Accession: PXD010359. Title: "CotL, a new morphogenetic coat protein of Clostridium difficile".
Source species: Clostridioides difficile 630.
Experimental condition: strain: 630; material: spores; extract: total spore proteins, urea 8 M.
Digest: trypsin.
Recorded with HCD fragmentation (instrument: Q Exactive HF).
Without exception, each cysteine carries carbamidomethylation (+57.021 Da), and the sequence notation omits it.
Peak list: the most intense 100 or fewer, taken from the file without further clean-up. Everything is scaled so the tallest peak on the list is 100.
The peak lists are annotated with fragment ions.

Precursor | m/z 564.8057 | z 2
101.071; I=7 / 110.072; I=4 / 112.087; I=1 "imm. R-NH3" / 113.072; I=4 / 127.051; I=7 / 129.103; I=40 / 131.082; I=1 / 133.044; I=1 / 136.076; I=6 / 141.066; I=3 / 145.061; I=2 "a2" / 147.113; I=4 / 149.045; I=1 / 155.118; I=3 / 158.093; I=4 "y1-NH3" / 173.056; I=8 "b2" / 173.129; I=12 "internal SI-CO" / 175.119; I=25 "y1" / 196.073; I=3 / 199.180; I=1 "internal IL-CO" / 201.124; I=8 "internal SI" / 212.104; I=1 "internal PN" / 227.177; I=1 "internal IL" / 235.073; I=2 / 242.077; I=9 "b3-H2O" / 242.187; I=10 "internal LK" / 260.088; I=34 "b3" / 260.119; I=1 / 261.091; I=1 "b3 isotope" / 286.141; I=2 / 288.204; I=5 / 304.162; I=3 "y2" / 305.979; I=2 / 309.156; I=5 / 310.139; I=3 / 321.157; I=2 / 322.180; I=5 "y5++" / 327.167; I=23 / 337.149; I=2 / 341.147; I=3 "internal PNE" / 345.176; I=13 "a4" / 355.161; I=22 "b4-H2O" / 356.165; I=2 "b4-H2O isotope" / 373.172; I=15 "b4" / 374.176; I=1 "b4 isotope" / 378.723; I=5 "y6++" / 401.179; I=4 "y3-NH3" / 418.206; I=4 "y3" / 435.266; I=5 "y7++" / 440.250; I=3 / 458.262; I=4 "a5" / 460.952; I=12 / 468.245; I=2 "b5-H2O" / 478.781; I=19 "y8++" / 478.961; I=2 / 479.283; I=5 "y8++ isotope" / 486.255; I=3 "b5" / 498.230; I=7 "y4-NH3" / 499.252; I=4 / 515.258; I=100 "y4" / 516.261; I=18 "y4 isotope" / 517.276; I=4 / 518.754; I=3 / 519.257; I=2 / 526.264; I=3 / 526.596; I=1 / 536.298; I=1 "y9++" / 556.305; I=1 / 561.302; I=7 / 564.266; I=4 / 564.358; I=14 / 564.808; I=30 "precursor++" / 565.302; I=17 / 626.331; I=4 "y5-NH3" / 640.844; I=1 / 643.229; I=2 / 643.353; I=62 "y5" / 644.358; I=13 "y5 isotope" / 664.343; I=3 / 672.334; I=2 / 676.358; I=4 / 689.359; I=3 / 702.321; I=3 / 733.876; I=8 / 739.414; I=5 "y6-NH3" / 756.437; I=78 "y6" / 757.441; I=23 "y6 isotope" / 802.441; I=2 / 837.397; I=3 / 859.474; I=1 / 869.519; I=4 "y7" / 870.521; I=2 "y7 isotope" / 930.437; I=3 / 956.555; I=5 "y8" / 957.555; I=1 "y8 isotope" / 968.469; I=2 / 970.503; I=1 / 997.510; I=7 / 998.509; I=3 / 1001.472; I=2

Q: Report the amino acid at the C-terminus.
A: Arginine, i.e. R.

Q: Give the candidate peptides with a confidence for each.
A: GDSILKPNER
Match probability: 0.99
Close rivals: n/a